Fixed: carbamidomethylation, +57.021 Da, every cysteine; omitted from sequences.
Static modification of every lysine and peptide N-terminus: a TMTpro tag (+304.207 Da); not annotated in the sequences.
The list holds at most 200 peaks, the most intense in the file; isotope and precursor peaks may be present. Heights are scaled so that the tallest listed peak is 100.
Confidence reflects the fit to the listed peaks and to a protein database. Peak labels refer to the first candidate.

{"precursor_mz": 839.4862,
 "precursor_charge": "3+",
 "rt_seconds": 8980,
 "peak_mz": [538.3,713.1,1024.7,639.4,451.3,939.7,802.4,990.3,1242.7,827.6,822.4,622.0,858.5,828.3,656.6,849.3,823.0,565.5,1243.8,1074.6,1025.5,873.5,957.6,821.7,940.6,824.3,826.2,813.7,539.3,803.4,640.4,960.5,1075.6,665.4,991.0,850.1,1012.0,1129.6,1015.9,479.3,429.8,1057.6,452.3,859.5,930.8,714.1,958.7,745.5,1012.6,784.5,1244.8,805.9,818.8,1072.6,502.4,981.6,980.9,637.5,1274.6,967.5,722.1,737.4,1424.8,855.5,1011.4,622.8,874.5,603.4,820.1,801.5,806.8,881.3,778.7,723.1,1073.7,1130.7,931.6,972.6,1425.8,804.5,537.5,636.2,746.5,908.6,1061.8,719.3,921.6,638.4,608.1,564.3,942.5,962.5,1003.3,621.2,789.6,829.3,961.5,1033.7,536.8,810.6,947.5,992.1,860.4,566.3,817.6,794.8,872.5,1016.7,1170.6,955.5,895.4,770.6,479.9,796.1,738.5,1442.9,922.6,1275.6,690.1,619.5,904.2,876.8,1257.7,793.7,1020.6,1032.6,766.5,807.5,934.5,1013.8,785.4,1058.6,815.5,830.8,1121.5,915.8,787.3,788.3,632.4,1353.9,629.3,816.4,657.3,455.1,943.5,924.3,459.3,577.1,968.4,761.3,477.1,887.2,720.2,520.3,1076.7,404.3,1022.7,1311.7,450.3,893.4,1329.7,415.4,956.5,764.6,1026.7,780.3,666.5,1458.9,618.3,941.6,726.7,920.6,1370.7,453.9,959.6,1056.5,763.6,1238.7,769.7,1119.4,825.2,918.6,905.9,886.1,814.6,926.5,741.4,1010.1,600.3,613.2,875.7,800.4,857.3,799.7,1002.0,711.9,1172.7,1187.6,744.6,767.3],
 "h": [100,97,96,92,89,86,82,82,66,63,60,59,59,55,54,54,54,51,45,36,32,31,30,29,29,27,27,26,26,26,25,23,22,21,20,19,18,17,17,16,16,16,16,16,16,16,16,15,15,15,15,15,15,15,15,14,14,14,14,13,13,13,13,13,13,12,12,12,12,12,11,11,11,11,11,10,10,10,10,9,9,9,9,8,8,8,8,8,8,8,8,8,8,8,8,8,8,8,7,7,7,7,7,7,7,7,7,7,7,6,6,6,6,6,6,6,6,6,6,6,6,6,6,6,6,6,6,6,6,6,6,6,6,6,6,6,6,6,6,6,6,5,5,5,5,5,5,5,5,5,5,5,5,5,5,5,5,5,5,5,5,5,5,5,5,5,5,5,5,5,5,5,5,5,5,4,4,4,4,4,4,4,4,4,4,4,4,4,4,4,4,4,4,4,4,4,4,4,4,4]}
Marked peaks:
y1 +K	451.3
y2 +S	538.3
y3 +T	639.4
y4 +Y	802.4
y5 +A	873.5
y6 +S	960.5
y7 +N	1074.6
y8 +I	1187.6
y9 +S	1274.6
b1 +V	404.3
b3 +LD	632.4
b4 +L	745.5
b5 +I	858.5
b6 +V	957.6
b7 +N(deam)	1072.6
b8 +G	1129.6
b9 +I	1242.7
b9^2	622.0
b10^2 +S	665.4
b11 +I	1442.9
b11^2	722.1
b13^2 +NS	822.4
b15^2 +AY	939.7
b16^2 +T	990.3
y5-18	855.5
b10-18^2	656.6
b11-18	1424.8
b11-18^2	713.1
b13-18^2	813.7
b14-18^2	849.3
b17-18^2	1024.7
y7-17 or y17^2	1057.6
y1 M+1	452.3
y2 M+1	539.3
y3 M+1	640.4
b4 M+1	746.5
y4 M+1	803.4
b5 M+1	859.5
y5 M+1	874.5
b6 M+1	958.7
y6 M+1	961.5
b7 M+1	1073.7
y7 M+1	1075.6
b8 M+1	1130.7
b9 M+1	1243.8
y9 M+1	1275.6
b11-18 M+1	1425.8
Match: VLDLIVN(deam)GISINSAYTSK
Chance of being right: 0.95
Error: -1.1 ppm
Intensity explained: 53%
Bonds covered: 16 of 17
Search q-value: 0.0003
Species: Homo sapiens
Neutral mass: 2515.437 Da

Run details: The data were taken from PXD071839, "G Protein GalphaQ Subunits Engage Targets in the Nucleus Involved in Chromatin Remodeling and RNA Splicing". Sample from Homo sapiens. Sample details: strain: HEK293A; material: cells; extract: streptavidin pulldown of biotinylated proteins; multiplexed conditions: Galphaq(Q209L)-TurboID, Galphaq(wild type)-TurboID, TurboID-CaaX control. enzyme=trypsin. Setup: Orbitrap Fusion, CID. Fragment tolerance: 0.5 m/z.